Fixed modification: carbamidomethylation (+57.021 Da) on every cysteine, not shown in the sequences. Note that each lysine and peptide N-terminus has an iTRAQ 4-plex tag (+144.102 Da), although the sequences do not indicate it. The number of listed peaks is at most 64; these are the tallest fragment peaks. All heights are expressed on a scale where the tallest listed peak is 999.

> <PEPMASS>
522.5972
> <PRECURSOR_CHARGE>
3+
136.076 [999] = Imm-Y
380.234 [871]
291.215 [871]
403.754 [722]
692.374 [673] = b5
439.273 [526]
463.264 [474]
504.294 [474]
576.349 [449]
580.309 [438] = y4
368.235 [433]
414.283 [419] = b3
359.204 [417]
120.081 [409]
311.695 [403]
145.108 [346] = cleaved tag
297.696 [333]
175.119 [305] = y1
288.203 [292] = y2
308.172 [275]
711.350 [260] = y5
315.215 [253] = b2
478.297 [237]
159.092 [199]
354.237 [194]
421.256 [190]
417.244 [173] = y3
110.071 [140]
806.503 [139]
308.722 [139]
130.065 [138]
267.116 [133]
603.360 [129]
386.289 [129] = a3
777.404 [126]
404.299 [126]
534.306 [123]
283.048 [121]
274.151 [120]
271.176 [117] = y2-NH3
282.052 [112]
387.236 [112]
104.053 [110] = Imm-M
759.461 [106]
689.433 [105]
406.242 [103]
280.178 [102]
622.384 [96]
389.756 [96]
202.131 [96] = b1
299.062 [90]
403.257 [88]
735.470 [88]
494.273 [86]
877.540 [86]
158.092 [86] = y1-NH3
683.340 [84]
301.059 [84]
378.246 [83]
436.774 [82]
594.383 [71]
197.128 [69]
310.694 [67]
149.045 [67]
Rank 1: GLVYDYMYELR
Match confidence: 0.99
Modifications: only the fixed ones; Mass error: -1.3 ppm; Source protein: Dynein axonemal heavy chain 12 (Dnah12, Q3V0Q1); Location: 1821-1831; Organism: Mus musculus

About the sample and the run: The material is from Mus musculus. Conditions of this sample: material: sperm; itraq mix: Cmtm4 knockout and wild type. Enzymatic digestion was performed using trypsin. The spectra were recorded on Q Exactive.